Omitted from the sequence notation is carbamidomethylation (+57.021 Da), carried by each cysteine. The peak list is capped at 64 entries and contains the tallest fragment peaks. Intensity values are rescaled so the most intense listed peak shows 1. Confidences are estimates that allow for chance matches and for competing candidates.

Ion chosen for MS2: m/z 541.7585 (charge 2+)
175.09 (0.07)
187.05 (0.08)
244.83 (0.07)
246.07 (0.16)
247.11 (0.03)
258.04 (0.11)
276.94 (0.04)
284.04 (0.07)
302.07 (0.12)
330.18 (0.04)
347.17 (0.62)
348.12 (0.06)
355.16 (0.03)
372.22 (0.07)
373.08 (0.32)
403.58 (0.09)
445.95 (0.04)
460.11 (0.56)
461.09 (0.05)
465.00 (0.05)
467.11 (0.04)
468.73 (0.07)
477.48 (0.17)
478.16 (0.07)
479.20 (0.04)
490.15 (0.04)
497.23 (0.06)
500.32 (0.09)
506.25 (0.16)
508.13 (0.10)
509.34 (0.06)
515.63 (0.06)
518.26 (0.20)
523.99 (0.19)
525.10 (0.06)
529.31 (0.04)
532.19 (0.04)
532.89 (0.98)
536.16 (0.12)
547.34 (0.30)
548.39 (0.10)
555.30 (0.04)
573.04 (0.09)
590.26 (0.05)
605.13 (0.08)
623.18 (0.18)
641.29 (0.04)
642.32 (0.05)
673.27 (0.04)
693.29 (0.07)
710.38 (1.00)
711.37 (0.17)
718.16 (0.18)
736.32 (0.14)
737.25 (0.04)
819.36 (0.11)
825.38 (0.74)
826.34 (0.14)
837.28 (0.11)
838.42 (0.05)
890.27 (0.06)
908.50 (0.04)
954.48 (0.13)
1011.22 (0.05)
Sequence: AGEDYSLTAR
Estimated probability: 0.99
Alternative assignments: nothing close
PTMs: none
Molecular formula: C45H71N13O18
Intensity explained: 74%
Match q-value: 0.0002
Neutral mass: 1081.502 Da
Order taken from the database: none
Assignments:
y1	175.09
y2	246.07
y3	347.17
y4	460.11
y5	547.34
y6	710.38
y7	825.38
y8	954.48
y9^2	506.25
b3	258.04
b4	373.08
b5	536.16
b6	623.18
b7	736.32
b8	837.28
b9	908.50
y3-NH3	330.18
y5-H2O	529.31
y6-NH3	693.29
b4-H2O	355.16
b6-H2O	605.13
b8-H2O	819.36
b9-H2O	890.27
a5	508.13
precursor-H2O^2	532.89
y4 iso1	461.09
y5 iso1	548.39
y6 iso1	711.37
b7 iso1	737.25
y7 iso1	826.34
b8 iso1	838.42

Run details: The proteins underwent trypsin digestion. Fragmentation = CID. Fragment m/z values are accurate only to about 0.5.